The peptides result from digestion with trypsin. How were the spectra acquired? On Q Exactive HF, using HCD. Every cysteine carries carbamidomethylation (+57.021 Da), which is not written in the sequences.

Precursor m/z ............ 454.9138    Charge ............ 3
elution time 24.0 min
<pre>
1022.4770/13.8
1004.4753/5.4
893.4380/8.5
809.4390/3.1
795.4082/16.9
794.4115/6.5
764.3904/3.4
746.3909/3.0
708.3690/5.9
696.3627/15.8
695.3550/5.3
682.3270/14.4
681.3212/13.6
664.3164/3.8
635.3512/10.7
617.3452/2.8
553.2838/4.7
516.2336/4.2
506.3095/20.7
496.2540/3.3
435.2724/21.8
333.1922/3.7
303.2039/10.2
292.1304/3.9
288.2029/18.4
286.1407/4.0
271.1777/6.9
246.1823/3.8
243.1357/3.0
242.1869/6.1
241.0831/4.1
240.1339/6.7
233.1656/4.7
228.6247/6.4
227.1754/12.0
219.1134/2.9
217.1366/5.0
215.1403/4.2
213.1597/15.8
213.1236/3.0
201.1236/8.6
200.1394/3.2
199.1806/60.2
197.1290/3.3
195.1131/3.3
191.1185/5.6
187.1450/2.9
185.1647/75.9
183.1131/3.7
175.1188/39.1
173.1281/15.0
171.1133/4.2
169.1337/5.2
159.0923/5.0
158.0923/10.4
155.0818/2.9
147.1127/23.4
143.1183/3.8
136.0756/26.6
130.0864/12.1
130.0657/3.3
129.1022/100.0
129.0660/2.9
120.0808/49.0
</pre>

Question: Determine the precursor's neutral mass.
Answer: By the relation M = (m/z − 1.00728) × 3, M is 1361.720 Da.

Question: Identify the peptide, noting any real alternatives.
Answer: VIKEEEEAFLR
Conf.: confident, 99%

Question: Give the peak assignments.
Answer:
  175.12 y1
  288.20 y2
  435.27 y3
  506.31 y4
  635.35 y5
  764.39 y6
  893.44 y7
  1022.48 y8
  213.16 b2
  158.09 y1-NH3
  271.18 y2-NH3
  617.35 y5-H2O
  746.39 y6-H2O
  1004.48 y8-H2O
  185.16 a2
  516.23 int KEEE
  120.08 imm. F

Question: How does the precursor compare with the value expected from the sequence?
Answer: Compared with the calculated m/z (454.9136), the error amounts to +0.4 ppm.

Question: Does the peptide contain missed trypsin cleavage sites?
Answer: The enzyme failed to cut after K3, giving a count of 1.

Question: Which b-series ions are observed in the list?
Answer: b2.